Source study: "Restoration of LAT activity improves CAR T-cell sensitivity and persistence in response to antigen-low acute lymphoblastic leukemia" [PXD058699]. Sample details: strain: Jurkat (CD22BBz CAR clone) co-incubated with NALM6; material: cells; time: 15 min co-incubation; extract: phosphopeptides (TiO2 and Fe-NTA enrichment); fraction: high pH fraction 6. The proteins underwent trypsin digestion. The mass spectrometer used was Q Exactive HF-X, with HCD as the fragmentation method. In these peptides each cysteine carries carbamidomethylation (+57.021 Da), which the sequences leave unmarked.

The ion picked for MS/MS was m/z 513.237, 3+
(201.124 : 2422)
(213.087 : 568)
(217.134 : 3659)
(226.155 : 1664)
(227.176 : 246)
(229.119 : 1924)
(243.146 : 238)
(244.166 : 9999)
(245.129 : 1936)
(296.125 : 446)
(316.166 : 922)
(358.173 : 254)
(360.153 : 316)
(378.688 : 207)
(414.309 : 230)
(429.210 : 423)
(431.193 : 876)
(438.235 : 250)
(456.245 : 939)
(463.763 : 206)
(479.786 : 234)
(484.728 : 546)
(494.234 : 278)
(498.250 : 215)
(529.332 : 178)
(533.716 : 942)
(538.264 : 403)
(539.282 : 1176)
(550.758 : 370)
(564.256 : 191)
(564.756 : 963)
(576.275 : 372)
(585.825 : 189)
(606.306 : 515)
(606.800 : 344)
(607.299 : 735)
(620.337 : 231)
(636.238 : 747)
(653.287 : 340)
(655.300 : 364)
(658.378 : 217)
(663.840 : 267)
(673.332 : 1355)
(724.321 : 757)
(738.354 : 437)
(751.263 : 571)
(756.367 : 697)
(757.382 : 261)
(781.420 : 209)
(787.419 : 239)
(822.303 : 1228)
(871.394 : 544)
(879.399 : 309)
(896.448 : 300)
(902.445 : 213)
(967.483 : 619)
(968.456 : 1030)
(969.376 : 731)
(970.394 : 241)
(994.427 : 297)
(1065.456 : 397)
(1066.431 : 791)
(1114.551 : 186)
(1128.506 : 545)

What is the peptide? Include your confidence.
- LDPFADGGKT(ph)PDPK, 99%

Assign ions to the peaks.
a2 201.124
internal DP 213.087
internal PF-CO 217.134
y2-H2O 226.155
b2 229.119
internal GGK 243.146
y2 244.166
internal PF 245.129
internal PFA 316.166
internal DGGK 358.173
internal DPF 360.153
y8-H2O++ 431.193
y4-H2O 438.235
y4 456.245
y5-H3PO4 539.282
y12-H3PO4++ 606.306
y12++ 655.300
y8-H3PO4 781.420
y8 879.399
y9-H3PO4 896.448
y10-H3PO4 967.483
y9 994.427
y10 1065.456
y11-H3PO4 1114.551